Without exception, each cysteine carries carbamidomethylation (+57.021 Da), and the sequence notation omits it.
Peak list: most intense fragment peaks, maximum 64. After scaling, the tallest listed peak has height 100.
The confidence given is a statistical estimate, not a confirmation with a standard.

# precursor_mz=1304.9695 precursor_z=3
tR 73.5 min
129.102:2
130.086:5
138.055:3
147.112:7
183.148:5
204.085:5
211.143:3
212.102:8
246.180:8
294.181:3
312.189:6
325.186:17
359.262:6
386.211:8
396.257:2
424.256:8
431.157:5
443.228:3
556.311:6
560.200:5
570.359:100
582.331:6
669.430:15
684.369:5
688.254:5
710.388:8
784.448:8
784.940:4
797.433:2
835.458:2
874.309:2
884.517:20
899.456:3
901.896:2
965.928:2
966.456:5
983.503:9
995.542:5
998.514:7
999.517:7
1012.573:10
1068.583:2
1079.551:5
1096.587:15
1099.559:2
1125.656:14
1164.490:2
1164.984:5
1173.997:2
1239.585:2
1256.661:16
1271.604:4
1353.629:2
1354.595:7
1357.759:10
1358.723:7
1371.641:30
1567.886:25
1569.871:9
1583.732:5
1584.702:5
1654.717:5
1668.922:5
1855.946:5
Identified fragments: y(1) = 147.112 | y(2) = 246.180 | y(3) = 359.262 | y(5) = 570.359 | y(6) = 669.430 | y(8) = 884.517 | y(9) = 1012.573 | y(10) = 1125.656 | y(12) = 1357.759 | y(14) = 1567.886 | y(14)++ = 784.448 | y(15) = 1668.922 | b(3) = 386.211 | b(5) = 582.331 | b(6) = 710.388 | b(7) = 797.433 | b(8) = 983.503 | b(9) = 1096.587 | b(11) = 1371.641 | b(13) = 1583.732 | b(16)++ = 965.928 | y(1)-H2O = 129.102 | y(1)-NH3 = 130.086 | y(9)-NH3 = 995.542 | b(2)-H2O = 212.102 | b(9)-NH3 = 1079.551 | b(10)-NH3 = 1239.585 | b(11)-H2O = 1353.629 | b(11)-NH3 = 1354.595 | b(20)-H2O++ = 1164.490 | b(20)-NH3++ = 1164.984 | internal-PL-CO = 183.148 | internal-PL = 211.143 | internal-TPL-H2O = 294.181 | internal-TPL = 312.189 | internal-PVQ = 325.186 | internal-VPNI = 424.256 | internal-PDAM(+15.99) = 431.157 | internal-PLTM = 443.228 | internal-PLTML = 556.311 | internal-PDAM(+15.99)E = 560.200 | internal-PLTMLQ = 684.369 | internal-PDAM(+15.99)EQ = 688.254
Shortlist:
1. QTRPVQSWLCDPDAM(+15.99)EQGETPLTMLQSQVPNIVK (99%)
Chemical formula: C167H270N46O56S3
Theoretical neutral mass: 3911.8856 Da
Error: +0.3 ppm
Intensity explained: 82%
Backbone bonds with an ion: 20 of 33
Organism: Homo sapiens
Order not fixed by the main ion series: Q1-R3, P4-V5, C10-D11, P12-D13, A14-E16, Q17-E19, P21-L22, T23-M24, S27-Q28, P30-N31

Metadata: Sample species: Homo sapiens. Recorded for this sample: material: ejaculated spermatozoa. The proteins were cleaved with trypsin. The technique used to fragment the peptides was HCD.